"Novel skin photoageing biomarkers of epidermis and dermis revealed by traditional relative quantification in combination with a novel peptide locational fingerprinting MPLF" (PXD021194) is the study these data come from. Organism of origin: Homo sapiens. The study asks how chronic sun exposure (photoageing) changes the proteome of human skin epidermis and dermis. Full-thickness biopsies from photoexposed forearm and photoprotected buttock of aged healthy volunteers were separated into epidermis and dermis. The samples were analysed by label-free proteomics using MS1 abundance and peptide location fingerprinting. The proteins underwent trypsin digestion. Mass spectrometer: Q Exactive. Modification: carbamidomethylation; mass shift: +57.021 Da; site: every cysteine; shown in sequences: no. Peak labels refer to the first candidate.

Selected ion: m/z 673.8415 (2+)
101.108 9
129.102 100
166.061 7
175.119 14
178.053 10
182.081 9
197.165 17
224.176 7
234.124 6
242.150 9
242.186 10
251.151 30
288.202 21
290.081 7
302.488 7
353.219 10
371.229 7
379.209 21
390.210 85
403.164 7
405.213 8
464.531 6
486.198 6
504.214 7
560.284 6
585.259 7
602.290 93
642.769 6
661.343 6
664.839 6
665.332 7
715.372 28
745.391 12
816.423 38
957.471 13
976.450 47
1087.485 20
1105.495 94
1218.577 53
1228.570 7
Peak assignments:
101.108 → a(1)+
175.119 → y(1)+
224.176 → b(2)-H2O+
242.186 → b(2)+
290.081 → int. EC
353.219 → b(3)-H2O+
371.229 → b(3)+
390.210 → y(4)+
403.164 → int. LEC
504.214 → int. LECT
585.259 → y(6)-NH3+
602.290 → y(6)+
664.839 → p-H2O++
665.332 → p-NH3++
715.372 → y(7)+
745.391 → b(6)+
816.423 → y(8)+
957.471 → b(8)+
976.450 → y(9)+
1087.485 → y(10)-H2O+
1105.495 → y(10)+
1218.577 → y(11)+
First choice: KLECTLPDGTGR
Reliability: 99%
PTMs: only the fixed ones | Theoretical neutral mass: 1345.6660 Da | Precursor mass error: +1.8 ppm | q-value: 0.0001 | Protein's organism: Homo sapiens | Precursor neutral mass: 1345.668 Da